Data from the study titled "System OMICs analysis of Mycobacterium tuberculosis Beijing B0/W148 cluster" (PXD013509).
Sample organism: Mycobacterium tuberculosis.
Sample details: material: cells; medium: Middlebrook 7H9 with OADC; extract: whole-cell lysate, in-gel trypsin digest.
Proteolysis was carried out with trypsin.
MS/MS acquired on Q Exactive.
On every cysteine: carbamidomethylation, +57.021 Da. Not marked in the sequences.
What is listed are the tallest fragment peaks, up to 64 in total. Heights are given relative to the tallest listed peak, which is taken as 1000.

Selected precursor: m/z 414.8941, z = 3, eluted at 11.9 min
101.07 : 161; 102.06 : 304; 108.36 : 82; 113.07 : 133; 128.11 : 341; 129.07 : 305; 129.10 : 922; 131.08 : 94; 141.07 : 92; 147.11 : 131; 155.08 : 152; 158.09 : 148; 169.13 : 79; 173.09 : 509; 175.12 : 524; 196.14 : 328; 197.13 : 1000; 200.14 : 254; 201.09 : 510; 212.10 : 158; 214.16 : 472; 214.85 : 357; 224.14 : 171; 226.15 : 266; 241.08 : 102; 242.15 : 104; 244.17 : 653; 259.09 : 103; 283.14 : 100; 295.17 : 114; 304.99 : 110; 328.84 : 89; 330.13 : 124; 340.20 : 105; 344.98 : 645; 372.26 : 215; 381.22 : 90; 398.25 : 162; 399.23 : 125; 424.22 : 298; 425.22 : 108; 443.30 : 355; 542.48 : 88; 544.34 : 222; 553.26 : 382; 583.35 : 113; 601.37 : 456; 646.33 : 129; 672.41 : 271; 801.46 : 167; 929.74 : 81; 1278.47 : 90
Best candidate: QIAEEAGTAKPK
Estimated confidence: high
Calculated mass: 1241.6616 Da; Mass error: -0.9 ppm; Explained intensity: 44%; Bond coverage: 8 of 11; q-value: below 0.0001; Neutral mass: 1241.660 Da
Annotation:
129.10  y1-H2O+
244.17  y2+
214.16  a2+
601.37  y6+
553.26  b5-H2O+
443.30  y4+
102.06  Imm-E
424.22  b4-H2O+
672.41  y7+
226.15  y2-H2O+
544.34  y5+
372.26  y3+
224.14  b2-H2O+
101.07  a1+
147.11  y1+
330.13  internal AEE
295.17  b3-H2O+
583.35  y6-H2O+
242.15  b2+